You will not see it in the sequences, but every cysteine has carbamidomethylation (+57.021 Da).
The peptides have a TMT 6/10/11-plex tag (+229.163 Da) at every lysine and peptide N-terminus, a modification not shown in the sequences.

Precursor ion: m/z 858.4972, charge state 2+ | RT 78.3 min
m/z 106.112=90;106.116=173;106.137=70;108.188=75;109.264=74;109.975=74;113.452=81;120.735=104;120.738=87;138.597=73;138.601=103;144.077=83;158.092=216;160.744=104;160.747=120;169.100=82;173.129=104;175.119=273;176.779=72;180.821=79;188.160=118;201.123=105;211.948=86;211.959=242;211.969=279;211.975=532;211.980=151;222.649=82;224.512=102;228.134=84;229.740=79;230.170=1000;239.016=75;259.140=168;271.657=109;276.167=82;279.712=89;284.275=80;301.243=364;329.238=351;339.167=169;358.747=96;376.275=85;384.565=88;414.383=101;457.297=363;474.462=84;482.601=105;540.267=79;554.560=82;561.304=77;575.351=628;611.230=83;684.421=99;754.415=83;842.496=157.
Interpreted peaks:
y1	175.119
y2	276.167
y5	575.351
b1	329.238
b2	457.297
b4	684.421
b6	842.496
y1-NH3	158.092
y2-NH3	259.140
a1	301.243
cleaved tag	230.170
Matches:
1. VQLNASLADISVTR | firm, 99%
Mods: only the fixed ones; Calculated mass: 1714.9780 Da; Mass error: +1.1 ppm; Explained intensity: 43%; Bond coverage: 7 of 13; Source protein: Mediator of RNA polymerase II transcription subunit 16 (MED16, Q9W278); Species: Drosophila melanogaster

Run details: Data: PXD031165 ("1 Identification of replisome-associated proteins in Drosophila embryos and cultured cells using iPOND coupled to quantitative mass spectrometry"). Sample origin: Drosophila melanogaster. Recorded for this sample: material: whole embryos; time: 3-5 h after egg laying (post-MZT); extract: iPOND streptavidin pull-down of EdU-labelled nascent chromatin; multiplexed conditions: EdU pulse and thymidine chase replicates. Digested with trypsin. Fragmentation | HCD.